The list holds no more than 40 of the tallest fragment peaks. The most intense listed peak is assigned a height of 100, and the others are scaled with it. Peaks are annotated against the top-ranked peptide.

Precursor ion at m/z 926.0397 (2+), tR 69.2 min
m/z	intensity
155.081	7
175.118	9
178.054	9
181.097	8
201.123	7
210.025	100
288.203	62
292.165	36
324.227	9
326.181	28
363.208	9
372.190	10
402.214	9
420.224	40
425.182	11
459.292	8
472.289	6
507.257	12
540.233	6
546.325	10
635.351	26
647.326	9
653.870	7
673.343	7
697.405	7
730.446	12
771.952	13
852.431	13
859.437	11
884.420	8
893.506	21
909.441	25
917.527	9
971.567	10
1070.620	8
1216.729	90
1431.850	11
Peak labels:
459.29  y4
546.33  y5
730.45  y7
893.51  y8
1216.73  y11
1431.85  y13
292.17  b2
420.22  b3
507.26  b4
635.35  b5
771.95  y14-NH3^2
402.21  b3-H2O
917.53  precursor-NH3^2
201.12  int. LS
324.23  int. PIL
472.29  int. KQSK
Leading candidate: YKQSKPILYALSNVVK (99%)
Mods: none
Backbone bonds with an ion: 8 of 15

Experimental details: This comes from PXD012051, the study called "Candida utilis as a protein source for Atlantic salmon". Origin (species): Salmo salar. Conditions of this sample: material: blood plasma. Proteins were proteolysed with trypsin. The measurements were made on Q Exactive.